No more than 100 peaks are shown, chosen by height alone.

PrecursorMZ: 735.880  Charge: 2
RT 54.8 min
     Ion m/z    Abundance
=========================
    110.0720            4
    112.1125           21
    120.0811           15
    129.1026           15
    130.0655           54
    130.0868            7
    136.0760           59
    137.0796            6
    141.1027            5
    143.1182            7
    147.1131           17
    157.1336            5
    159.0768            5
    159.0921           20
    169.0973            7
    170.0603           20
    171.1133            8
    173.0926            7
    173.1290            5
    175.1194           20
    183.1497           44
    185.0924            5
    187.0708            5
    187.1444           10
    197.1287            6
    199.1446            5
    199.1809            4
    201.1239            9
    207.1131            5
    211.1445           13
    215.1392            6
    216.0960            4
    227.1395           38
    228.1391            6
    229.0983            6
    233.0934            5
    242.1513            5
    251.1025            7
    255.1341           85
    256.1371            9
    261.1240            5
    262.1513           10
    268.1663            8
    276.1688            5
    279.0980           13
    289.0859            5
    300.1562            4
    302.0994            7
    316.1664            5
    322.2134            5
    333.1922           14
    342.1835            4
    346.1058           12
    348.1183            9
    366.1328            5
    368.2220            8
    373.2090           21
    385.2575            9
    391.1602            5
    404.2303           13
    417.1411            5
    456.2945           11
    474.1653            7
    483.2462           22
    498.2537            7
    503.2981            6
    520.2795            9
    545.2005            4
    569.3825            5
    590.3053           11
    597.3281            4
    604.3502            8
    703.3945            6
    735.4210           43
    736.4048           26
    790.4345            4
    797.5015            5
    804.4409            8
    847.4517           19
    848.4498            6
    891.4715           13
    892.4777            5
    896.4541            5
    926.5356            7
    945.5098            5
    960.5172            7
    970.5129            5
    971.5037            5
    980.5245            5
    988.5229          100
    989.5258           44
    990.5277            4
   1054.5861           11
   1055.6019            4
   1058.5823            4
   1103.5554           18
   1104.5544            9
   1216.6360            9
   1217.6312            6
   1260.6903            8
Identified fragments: y1 +R = 175.1194 | y4 +TWQ = 590.3053 | y5 +I = 703.3945 | y6 +T = 804.4409 | y7 +S = 891.4715 | y8 +P = 988.5229 | y9 +D = 1103.5554 | y10 +I = 1216.6360 | b2 +(+26.02)-LD = 255.1341 | b3 +I = 368.2220 | b4 +D = 483.2462 | y8-H2O = 970.5129 | y8-NH3 = 971.5037 | a1 = 112.1125 | a2 = 227.1395 | W immonium = 159.0921 | b2 13C = 256.1371 | y7 13C = 892.4777 | y8 13C = 989.5258 | y8 13C2 = 990.5277 | y9 13C = 1104.5544 | y10 13C = 1217.6312
Ranked matches:
#1 (+26.02)-LDIDPSTITWQR [0.85]
PTMs: an acetaldehyde adduct on the N-terminus
Monoisotopic mass: 1469.7514 Da
Share of listed intensity explained: 37%
Backbone bonds with an ion: 8 of 11
Species: Homo sapiens

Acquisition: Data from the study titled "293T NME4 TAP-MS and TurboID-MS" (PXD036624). The analysed material came from Homo sapiens. Conditions of this sample: strain: HEK293T; material: cells; treatment: bait: NME4. Digestion protease: trypsin. The instrument in this experiment was Q Exactive HF; ions were fragmented by HCD.